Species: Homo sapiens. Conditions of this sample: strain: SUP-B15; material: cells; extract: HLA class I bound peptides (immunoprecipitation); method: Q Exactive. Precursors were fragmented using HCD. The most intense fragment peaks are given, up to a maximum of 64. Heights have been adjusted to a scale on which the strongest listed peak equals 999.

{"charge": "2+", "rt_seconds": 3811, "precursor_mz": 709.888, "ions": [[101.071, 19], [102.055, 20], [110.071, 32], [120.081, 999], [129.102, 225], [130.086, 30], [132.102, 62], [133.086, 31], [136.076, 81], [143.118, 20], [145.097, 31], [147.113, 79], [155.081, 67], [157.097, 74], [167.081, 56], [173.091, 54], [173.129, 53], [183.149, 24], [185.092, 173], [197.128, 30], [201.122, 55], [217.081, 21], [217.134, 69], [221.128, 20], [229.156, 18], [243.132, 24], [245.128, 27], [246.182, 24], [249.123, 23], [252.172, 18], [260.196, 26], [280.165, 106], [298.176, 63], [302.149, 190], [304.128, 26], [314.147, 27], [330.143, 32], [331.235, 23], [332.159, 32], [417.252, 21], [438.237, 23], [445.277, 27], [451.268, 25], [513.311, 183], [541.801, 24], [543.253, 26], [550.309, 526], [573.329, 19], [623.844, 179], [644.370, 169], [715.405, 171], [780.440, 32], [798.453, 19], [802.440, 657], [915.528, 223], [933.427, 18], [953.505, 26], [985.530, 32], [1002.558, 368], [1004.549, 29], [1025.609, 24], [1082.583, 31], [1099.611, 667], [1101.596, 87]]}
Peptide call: ATFPSISAAQNALK (prob. 99%)
Molecular formula: C63H103N17O20; Matched intensity: 85%; Backbone bonds with an ion: 12 of 13; Species: Homo sapiens; Measured neutral mass: 1417.761 Da
Peaks accounted for: {"101.071": "imm(Q)", "120.081": "imm(F)", "129.102": "y1-18", "130.086": "y1-17", "145.097": "a2", "147.113": "y1", "155.081": "b2-18", "157.097": "internal-PS-28", "167.081": "internal-PS-18", "173.091": "b2", "173.129": "internal-SI-28", "185.092": "internal-PS", "201.122": "internal-SI", "217.134": "internal-FP-28", "221.128": "internal-TF-28", "245.128": "internal-FP", "249.123": "internal-TF", "260.196": "y2", "280.165": "internal-PSI-18", "298.176": "internal-PSI", "302.149": "b3-18", "314.147": "internal-AQN", "331.235": "y3", "332.159": "internal-FPS", "445.277": "y4", "541.801": "y11-17^2", "550.309": "y11^2", "573.329": "y5", "623.844": "y12^2", "644.370": "y6", "715.405": "y7", "802.440": "y8", "915.528": "y9", "985.530": "y10-17", "1002.558": "y10", "1082.583": "y11-17", "1099.611": "y11"}